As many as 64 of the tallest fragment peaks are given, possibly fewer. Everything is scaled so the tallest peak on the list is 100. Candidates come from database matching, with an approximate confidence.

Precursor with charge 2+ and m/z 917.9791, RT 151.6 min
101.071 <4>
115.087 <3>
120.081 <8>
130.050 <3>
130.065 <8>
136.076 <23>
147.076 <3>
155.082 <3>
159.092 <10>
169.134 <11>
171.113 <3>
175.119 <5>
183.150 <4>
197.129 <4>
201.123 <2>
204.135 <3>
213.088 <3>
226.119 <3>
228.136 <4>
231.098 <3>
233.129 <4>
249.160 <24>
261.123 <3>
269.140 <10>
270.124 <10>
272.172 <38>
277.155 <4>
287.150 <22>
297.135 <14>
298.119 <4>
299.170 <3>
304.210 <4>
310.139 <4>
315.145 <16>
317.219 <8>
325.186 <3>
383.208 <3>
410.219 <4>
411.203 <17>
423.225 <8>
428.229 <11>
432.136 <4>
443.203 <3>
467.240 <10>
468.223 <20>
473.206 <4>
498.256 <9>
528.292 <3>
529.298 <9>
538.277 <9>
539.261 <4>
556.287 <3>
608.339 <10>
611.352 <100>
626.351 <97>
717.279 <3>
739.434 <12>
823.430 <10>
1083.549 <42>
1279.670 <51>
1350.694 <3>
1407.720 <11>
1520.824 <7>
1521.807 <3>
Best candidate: QWLGAPVPYPDPLEPR (0.99)
Elemental formula: C87H127N21O23
Error: +1.2 ppm
Bond coverage: 9 of 15
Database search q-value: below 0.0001
Protein match: Osteocalcin (BGLAP, P02818)
Location: 55-70
Species: Homo sapiens
Precursor neutral mass: 1833.944 Da
Stretches of unproven order: Q1-W2, P6-V7, P8-Y9, P10-D11, P12-E14
Marked peaks:
101.071 <4> [a1]
115.087 <3> [unassigned]
120.081 <8> [unassigned]
130.050 <3> [unassigned]
130.065 <8> [unassigned]
136.076 <23> [Imm-Y]
147.076 <3> [unassigned]
155.082 <3> [unassigned]
159.092 <10> [Imm-W]
169.134 <11> [internal PV-CO]
171.113 <3> [internal LG]
175.119 <5> [y1]
183.150 <4> [unassigned]
197.129 <4> [internal PV]
201.123 <2> [unassigned]
204.135 <3> [unassigned]
213.088 <3> [internal PD]
226.119 <3> [internal GAP]
228.136 <4> [unassigned]
231.098 <3> [unassigned]
233.129 <4> [internal PY-CO]
249.160 <24> [unassigned]
261.123 <3> [internal PY]
269.140 <10> [unassigned]
270.124 <10> [unassigned]
272.172 <38> [y2]
277.155 <4> [unassigned]
287.150 <22> [a2]
297.135 <14> [b2-H2O]
298.119 <4> [b2-NH3]
299.170 <3> [unassigned]
304.210 <4> [unassigned]
310.139 <4> [internal PDP]
315.145 <16> [b2]
317.219 <8> [unassigned]
325.186 <3> [internal GAPV]
383.208 <3> [unassigned]
410.219 <4> [b3-H2O]
411.203 <17> [b3-NH3]
423.225 <8> [internal PDPL]
428.229 <11> [b3]
432.136 <4> [unassigned]
443.203 <3> [unassigned]
467.240 <10> [b4-H2O]
468.223 <20> [b4-NH3]
473.206 <4> [internal PYPD]
498.256 <9> [unassigned]
528.292 <3> [a5]
529.298 <9> [unassigned]
538.277 <9> [b5-H2O]
539.261 <4> [b5-NH3]
556.287 <3> [b5]
608.339 <10> [unassigned]
611.352 <100> [y5]
626.351 <97> [unassigned]
717.279 <3> [unassigned]
739.434 <12> [unassigned]
823.430 <10> [y7]
1083.549 <42> [y9]
1279.670 <51> [y11]
1350.694 <3> [y12]
1407.720 <11> [y13]
1520.824 <7> [unassigned]
1521.807 <3> [unassigned]

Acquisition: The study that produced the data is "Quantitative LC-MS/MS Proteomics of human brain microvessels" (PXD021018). Sample source (organism): Homo sapiens. Label-free quantitative proteomics of microvessels isolated from human brain samples to measure drug-metabolizing enzymes, transporters and other proteins for use in physiologically based pharmacokinetic models. The samples are individual donor brains. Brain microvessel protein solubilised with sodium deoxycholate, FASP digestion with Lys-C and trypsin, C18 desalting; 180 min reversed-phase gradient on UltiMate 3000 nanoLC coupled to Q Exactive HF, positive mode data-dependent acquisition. Sample details: material: brain microvessels; extract: tryptic peptides (FASP). The proteins had been digested by trypsin. Mass spectrometer Q Exactive HF, fragmentation HCD.